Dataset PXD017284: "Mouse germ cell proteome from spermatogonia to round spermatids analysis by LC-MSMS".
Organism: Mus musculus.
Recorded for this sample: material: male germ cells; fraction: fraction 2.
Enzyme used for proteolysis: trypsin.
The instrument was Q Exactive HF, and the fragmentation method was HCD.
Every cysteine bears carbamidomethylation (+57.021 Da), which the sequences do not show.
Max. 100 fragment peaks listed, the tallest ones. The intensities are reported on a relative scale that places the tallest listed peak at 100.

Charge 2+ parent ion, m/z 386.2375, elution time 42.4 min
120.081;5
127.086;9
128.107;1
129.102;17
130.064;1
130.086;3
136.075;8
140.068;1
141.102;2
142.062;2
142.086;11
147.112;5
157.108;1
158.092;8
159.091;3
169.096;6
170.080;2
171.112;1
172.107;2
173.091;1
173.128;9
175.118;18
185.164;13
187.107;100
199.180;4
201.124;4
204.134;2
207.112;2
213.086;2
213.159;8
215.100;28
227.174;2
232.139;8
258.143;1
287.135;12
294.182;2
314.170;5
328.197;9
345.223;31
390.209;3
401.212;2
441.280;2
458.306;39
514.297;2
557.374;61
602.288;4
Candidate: DVVILGR
P(correct): 99%
Other contenders: none found
Monoisotopic mass: 770.4650 Da
Mass error: -5.9 ppm
Explained intensity: 73%
From protein: Protein O-GlcNAcase (Oga, Q9EQQ9)
Location: 908-914
Species: Mus musculus
Observed mass: 770.460 Da
Marked peaks: 175.118 y(1), 232.139 y(2), 345.223 y(3), 458.306 y(4), 557.374 y(5), 215.100 b(2), 314.170 b(3), 157.108 y(1)-H2O, 158.092 y(1)-NH3, 328.197 y(3)-NH3, 441.280 y(4)-NH3, 187.107 a(2), 171.112 internal LG, 185.164 internal VI-CO, 199.180 internal IL-CO, 213.159 internal VI, 227.174 internal IL